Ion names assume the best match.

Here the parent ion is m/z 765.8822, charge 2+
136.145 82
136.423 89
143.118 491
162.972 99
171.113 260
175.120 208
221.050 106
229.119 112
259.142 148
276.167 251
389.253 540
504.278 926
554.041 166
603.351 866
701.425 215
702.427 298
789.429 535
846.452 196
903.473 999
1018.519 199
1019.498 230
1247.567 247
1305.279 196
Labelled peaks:
a2 143.118
b2 171.113
y1 175.120
int. ID 229.119
y2-NH3 259.142
y2 276.167
y3 389.253
y4 504.278
y5 603.351
y6 789.429
y7 846.452
y8 903.473
y11 1247.567
Suggested sequence: GIIDNDGGWVDITR [near certain]
PTMs: none | Molecular formula: C66H103N19O23 | Calculated monoisotopic mass: 1529.7474 Da | Intensity explained: 77% | Bond coverage: 10 of 13 | Source protein: Cysteine-rich secretory protein LCCL domain-containing 1 (CRISPLD1, Q9H336) | Location: 344-357 | Taxon: Homo sapiens | Stretches of unproven order: G1-I2, D4-D6

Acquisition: Sample: Homo sapiens. Precursors were fragmented using HCD.